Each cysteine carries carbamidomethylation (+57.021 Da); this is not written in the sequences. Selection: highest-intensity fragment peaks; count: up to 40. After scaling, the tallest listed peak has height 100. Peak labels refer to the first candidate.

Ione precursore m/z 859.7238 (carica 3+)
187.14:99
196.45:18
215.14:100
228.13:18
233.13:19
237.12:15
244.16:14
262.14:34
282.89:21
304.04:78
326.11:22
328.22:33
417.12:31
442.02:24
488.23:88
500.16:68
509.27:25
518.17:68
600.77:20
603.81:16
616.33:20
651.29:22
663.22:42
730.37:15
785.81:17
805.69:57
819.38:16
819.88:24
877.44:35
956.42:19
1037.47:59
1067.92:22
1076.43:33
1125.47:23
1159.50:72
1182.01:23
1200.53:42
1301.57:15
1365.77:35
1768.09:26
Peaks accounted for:
509.27 y5
1125.47 y22++
1182.01 y23++
215.14 b2
328.22 b3
187.14 a2
First choice: TLLVNNLADEGHDGSGCAEDSGFAK (confidence 60%) / another sequence or form (confidence 40%)
Observed mass: 2576.150 Da

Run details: The biological source of the sample is Sparus aurata. Sample details: material: skin mucus; treatment: repeated net-handling. The peptides result from digestion with trypsin. What were the spectra measured on? Q Exactive.